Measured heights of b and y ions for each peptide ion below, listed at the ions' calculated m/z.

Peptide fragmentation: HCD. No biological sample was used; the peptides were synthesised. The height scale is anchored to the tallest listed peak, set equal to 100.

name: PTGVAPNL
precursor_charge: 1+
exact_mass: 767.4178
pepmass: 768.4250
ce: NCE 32
x: [199.1077, 246.1448, 256.1292, 343.1976, 355.1976, 414.2347, 426.2347, 523.2875, 637.3304]
rel: [13, 12, 23, 100, 45, 44, 62, 10, 9]
assignment: ["b2", "y2", "b3", "y3", "b4", "y4", "b5", "b6", "b7"]

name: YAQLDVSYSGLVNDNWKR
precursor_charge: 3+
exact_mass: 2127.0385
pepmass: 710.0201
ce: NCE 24
x: [175.1190, 235.1077, 302.1717, 303.2139, 363.1663, 416.7067, 466.2408, 476.2504, 551.2936, 591.2773, 594.8096, 603.3362, 676.3413, 690.3457, 718.3631, 719.8573, 769.3915, 777.3777, 826.9050, 832.4060, 883.4470, 931.4744, 947.4763, 982.9949, 1101.5800, 1188.6119, 1351.6753, 1438.7074]
rel: [5, 30, 2, 2, 40, 2, 2, 9, 5, 8, 11, 4, 15, 5, 3, 53, 35, 2, 93, 11, 100, 9, 59, 29, 4, 6, 3, 3]
assignment: ["y1", "b2", "y4++", "y2", "b3", "y6++", "y7++", "b4", "y9++", "b5", "y10++", "y4", "y11++", "b6", "y5", "y12++", "y13++", "b7", "y14++", "y6", "y15++", "y7", "y16++", "y17++", "y9", "y10", "y11", "y12"]

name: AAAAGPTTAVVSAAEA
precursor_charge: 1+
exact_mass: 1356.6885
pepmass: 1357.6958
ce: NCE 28
x: [214.1186, 285.1557, 342.1772, 439.2299, 448.2038, 540.2776, 547.2722, 641.3253, 646.3406, 712.3624, 717.3777, 811.4308, 818.4254, 910.4993, 997.5313, 1016.5259, 1068.5684, 1073.5474, 1139.6055, 1144.5845, 1215.6216, 1268.6481]
rel: [1, 3, 7, 6, 3, 14, 4, 47, 3, 74, 2, 100, 2, 68, 27, 8, 23, 10, 20, 3, 2, 11]
assignment: ["b3", "b4", "b5", "b6", "y5", "b7", "y6", "b8", "y7", "b9", "y8", "b10", "y9", "b11", "b12", "y11", "b13", "y12", "b14", "y13", "y14", "b15"]

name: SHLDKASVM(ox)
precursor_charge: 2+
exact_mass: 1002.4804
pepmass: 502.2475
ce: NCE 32
x: [166.0532, 225.0982, 265.1216, 338.1823, 352.1537, 370.1903, 419.7245, 423.1908, 453.2092, 458.7315, 551.2858, 581.3042, 652.3413, 666.3127, 739.3734, 779.3968, 838.4418]
rel: [62, 100, 9, 19, 2, 6, 4, 2, 7, 15, 6, 6, 11, 17, 10, 37, 8]
assignment: ["y1", "b2", "y2", "b3", "y3", "b7++", "b8++", "y4", "b4", "y8++", "y5", "b5", "b6", "y6", "b7", "y7", "b8"]

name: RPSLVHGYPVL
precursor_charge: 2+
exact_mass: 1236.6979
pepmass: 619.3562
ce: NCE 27
x: [231.1703, 328.2231, 345.7059, 374.2166, 455.7483, 491.2864, 504.2747, 548.3079, 553.3456, 553.8089, 685.3668, 690.4045, 747.4260, 910.4894, 1081.6040]
rel: [3, 69, 3, 19, 69, 5, 24, 3, 9, 72, 6, 18, 8, 100, 2]
assignment: ["y2", "y3", "b6++", "b7++", "b8++", "y4", "b9++", "y5", "b5", "b10++", "y6", "b6", "b7", "b8", "y10"]

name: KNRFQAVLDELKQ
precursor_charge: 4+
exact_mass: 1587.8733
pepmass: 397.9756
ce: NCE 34
x: [147.0764, 194.6314, 273.6610, 275.1714, 337.6903, 373.2088, 388.2554, 399.2463, 422.7430, 479.2851, 517.2980, 536.7985, 546.3147, 632.3250, 674.3733, 745.4104, 844.4788, 1072.5898]
rel: [25, 4, 4, 68, 19, 86, 32, 4, 100, 14, 11, 21, 4, 14, 16, 26, 12, 2]
assignment: ["y1", "y3++", "b4++", "y2", "b5++", "y6++", "y3", "b3", "y7++", "b8++", "y4", "b9++", "b4", "y5", "b5", "y6", "y7", "b9"]

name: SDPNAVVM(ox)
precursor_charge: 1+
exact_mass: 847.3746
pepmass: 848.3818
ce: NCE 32
x: [166.0532, 265.1216, 364.1901, 414.1619, 485.1991, 584.2675, 646.3229, 683.3359]
rel: [34, 44, 9, 9, 100, 59, 21, 15]
assignment: ["y1", "y2", "y3", "b4", "b5", "b6", "y6", "b7"]